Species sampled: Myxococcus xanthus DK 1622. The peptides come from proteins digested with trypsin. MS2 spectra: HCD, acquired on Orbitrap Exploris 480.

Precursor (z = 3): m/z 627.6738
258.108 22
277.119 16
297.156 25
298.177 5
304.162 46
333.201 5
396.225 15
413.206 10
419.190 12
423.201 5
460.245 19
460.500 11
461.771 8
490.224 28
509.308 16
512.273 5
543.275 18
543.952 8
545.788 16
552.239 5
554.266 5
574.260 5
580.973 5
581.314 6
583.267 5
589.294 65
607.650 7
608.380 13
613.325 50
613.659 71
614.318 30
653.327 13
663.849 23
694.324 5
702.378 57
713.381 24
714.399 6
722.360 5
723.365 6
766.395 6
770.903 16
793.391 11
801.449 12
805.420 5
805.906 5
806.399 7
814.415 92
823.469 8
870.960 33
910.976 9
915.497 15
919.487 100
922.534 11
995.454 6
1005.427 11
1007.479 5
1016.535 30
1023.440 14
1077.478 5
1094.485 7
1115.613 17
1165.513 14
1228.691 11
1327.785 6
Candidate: DAAPAQVLVTNVLVADER (confidence 99%)
Formula: C81H137N23O28 | Mass error: -0.4 ppm | Explained intensity: 35% | Backbone bonds with an ion: 12 of 17 | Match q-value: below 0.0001 | Neutral mass: 1880.000 Da | Residues the ladder does not order: D1-A3, P4-Q6, E17-R18
Interpreted peaks:
258.108,b3
297.156,int(PAQ)
304.162,y2
396.225,int(PAQV)
419.190,y3
490.224,y4
509.308,int(PAQVL)
554.266,b6
589.294,y5
608.380,int(PAQVLV)
653.327,b7
702.378,y6
801.449,y7
915.497,y8
1016.535,y9
1115.613,y10
1228.691,y11